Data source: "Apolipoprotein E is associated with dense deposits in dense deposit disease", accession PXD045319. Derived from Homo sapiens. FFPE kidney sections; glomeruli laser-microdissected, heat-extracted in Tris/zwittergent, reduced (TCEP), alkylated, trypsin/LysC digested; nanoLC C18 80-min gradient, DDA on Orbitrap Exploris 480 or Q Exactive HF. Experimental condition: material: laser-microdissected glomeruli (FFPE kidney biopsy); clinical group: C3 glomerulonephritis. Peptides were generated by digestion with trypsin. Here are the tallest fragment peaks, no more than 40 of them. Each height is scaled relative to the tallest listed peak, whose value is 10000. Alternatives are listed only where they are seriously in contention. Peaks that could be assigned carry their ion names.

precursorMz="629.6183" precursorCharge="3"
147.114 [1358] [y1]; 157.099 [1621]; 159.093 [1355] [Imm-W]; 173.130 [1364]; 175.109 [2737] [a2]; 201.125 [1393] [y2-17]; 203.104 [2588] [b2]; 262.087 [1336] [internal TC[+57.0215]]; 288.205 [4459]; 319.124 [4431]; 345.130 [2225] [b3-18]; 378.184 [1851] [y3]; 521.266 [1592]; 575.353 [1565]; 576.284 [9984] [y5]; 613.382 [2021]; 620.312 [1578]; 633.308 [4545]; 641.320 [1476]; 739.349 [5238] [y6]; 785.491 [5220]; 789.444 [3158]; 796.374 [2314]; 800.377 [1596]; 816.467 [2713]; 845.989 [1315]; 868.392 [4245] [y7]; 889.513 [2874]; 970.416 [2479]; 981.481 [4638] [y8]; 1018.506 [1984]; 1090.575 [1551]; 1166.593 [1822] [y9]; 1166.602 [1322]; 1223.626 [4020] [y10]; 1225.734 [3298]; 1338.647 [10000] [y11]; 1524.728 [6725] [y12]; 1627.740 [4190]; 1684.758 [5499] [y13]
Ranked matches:
  TTC[+57.0215]WDGK[+57.0215]LEYPTC[+57.0215]AK (moderate)
  TTC[+57.0215]WD[+57.0215]GKLEYPTC[+57.0215]AK (very weak)
Measured neutral mass: 1885.833 Da